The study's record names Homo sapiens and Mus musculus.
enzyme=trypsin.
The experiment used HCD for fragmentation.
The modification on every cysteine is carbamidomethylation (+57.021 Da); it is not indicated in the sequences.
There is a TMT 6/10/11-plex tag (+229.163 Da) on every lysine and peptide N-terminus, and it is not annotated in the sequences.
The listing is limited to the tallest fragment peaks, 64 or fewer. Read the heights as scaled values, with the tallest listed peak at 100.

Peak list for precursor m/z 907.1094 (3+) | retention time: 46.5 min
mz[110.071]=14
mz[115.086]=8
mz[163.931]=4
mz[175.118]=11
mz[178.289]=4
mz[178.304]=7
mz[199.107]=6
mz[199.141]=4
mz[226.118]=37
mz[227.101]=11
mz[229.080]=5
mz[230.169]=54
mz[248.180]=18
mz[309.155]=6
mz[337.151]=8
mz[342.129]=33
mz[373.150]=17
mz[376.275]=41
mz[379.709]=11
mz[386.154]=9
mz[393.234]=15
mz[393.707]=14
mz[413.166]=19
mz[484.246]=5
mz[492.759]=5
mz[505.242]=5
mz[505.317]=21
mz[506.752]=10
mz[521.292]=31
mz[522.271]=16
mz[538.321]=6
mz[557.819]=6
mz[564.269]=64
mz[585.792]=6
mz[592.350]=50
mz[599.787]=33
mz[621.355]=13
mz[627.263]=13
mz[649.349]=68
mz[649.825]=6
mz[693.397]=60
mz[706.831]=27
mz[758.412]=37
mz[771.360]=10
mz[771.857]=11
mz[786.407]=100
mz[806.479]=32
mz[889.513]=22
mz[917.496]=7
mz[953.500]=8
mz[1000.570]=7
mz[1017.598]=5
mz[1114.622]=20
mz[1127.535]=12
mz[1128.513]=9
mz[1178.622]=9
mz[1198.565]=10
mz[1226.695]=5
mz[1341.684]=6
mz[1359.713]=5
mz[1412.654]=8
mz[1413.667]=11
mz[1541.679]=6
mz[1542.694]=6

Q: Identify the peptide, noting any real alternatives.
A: YQQHPEDAVDEPQM(+15.99)LTSEK
P(correct): 99%

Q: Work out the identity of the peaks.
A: imm(H) = 110.071, PE-CO internal = 199.107, PQ internal = 226.118, PE internal = 227.101, cleaved tag = 230.169, PED internal = 342.129, PQM(+15.99) internal = 373.150, y1 = 376.275, b1 = 393.234, b4++ = 393.707, PEDA internal = 413.166, y2 = 505.317, b6++ = 506.752, b2 = 521.292, b7++ = 564.269, y3 = 592.350, b8++ = 599.787, a3 = 621.355, PEDAVD internal = 627.263, b3 = 649.349, y4 = 693.397, b10++ = 706.831, a4 = 758.412, b11++ = 771.360, b11++ 13C = 771.857, b4 = 786.407, y5 = 806.479, y6-CH4SO = 889.513, y8-CH4SO = 1114.622, b7 = 1127.535, y8 = 1178.622, b8 = 1198.565, b10 = 1412.654, b10 13C = 1413.667

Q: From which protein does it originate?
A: DNA (cytosine-5)-methyltransferase 1 (Dnmt1, P13864, Mus musculus), residues 373 to 391.

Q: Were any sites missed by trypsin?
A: Zero.